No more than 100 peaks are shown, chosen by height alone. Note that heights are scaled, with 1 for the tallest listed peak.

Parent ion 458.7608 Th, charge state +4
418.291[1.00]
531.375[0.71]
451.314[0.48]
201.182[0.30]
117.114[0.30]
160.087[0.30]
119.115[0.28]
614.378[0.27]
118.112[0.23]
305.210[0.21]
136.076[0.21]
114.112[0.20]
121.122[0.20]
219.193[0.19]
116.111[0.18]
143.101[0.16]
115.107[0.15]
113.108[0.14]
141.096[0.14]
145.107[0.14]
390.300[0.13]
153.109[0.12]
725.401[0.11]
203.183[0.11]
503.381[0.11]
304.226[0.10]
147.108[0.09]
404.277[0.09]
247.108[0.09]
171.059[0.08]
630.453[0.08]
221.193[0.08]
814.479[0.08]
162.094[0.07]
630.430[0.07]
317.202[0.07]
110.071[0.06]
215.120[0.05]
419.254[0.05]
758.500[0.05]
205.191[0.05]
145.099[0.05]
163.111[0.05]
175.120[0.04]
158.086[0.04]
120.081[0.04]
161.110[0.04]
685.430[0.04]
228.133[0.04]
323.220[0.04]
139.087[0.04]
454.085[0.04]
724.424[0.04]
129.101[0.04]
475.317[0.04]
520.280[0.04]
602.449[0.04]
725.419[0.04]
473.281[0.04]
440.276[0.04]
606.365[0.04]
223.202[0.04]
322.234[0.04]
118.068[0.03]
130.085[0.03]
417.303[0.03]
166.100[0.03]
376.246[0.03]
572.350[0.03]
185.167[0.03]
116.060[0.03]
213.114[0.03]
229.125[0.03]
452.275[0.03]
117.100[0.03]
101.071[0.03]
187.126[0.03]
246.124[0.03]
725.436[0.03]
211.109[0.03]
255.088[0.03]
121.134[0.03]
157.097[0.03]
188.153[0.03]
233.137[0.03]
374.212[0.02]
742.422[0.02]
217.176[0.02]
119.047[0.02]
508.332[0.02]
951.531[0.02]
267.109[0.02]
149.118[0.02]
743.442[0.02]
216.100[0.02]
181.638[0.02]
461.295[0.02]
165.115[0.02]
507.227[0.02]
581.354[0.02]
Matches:
1) [iTRAQ8plex]-VVSQYHELVVQAR [fairly confident, 90%]
Formula: C75[13C]7H134N23[15N]O23
Mass error: -6.4 ppm
Share of listed intensity explained: 28%
Protein: MICOS complex subunit Mic60 (Immt, Q8CAQ8)
Protein positions: 353-365
Measured neutral mass: 1831.014 Da
Residues whose order the peaks leave open: V2-Y5, Q11-A12
Labelled peaks: 175.12 (y1 +R), 374.21 (y3 +QA), 473.28 (y4 +V), 572.35 (y5 +V), 685.43 (y6 +L), 814.48 (y7 +E), 951.53 (y8 +H), 404.28 (b1 +[iTRAQ8plex]-V), 229.13 (y2-NH3), 101.07 (imm. Q), 110.07 (imm. H), 136.08 (imm. Y), 305.21 (intact tag), 113.11 (tag reporter), 114.11 (tag reporter), 115.11 (tag reporter), 116.11 (tag reporter), 117.11 (tag reporter), 118.11 (tag reporter), 119.12 (tag reporter), 121.12 (tag reporter)

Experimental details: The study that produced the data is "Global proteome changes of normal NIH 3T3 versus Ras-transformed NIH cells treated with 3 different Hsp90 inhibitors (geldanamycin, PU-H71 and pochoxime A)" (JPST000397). The sample material stems from Mus musculus. Sample details: material: cultured fibroblast cells; time: 24 h treatment; medium: DMEM with 10% fetal bovine serum; mixed in run: normal NIH-3T3 and Ras-transformed NIH-3T3 cells treated with vehicle (DMSO), geldanamycin, PU-H71 or pochoxime A. Protein cleavage by trypsin. Instrument used: TripleTOF 5600.